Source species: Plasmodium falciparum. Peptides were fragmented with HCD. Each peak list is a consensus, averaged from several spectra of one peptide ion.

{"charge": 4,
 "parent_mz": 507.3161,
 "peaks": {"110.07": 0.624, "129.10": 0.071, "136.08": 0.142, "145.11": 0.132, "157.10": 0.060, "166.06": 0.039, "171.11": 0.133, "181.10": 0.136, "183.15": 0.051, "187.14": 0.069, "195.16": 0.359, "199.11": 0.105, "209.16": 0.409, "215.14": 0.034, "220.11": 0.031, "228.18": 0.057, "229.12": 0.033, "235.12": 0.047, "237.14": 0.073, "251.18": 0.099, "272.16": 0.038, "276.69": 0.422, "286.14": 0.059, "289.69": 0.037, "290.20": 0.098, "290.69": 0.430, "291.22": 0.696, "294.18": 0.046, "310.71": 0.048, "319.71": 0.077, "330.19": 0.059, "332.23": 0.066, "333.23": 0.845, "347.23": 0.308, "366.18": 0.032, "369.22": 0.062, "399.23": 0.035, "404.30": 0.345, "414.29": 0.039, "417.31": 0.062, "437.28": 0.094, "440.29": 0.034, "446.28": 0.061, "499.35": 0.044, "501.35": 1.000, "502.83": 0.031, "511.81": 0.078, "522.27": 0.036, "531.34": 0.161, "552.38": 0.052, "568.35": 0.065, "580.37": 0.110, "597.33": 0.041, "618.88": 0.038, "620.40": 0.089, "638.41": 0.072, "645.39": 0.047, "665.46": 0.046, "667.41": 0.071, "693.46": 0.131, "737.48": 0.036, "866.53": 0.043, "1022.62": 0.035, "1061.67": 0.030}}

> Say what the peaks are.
[(291.22, "y1"), (404.30, "y2"), (501.35, "y3"), (251.18, "y3++"), (638.41, "y4"), (319.71, "y4++"), (737.48, "y5"), (866.53, "y6"), (1022.62, "y8"), (511.81, "y8++"), (568.35, "y9++"), (618.88, "y10++"), (667.41, "y11++"), (417.31, "b1"), (209.16, "b1++"), (580.37, "b2"), (290.69, "b2++"), (693.46, "b3"), (347.23, "b3++"), (446.28, "b5++"), (502.83, "b6++"), (1061.67, "b7"), (531.34, "b7++"), (645.39, "b9++"), (620.40, "y4-H2O"), (437.28, "b5-H2O++"), (552.38, "a2"), (665.46, "a3"), (129.10, "internal GV-CO"), (157.10, "internal GV"), (171.11, "internal LG"), (181.10, "internal PT-H2O"), (187.14, "internal TL-CO"), (199.11, "internal PT"), (215.14, "internal TL"), (229.12, "internal VE"), (235.12, "internal HP"), (237.14, "internal VH"), (272.16, "internal TLG"), (286.14, "internal GVE"), (366.18, "internal EVH"), (369.22, "internal PTLG"), (399.23, "internal LGVE"), (597.33, "internal PTLGVE"), (110.07, "imm(H)"), (136.08, "imm(Y)"), (145.11, "whole tag")]

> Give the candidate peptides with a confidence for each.
[+144.1021]-K[+144.1021]YIPTLGVEVHPLK[+144.1021]
Est. probability: 99%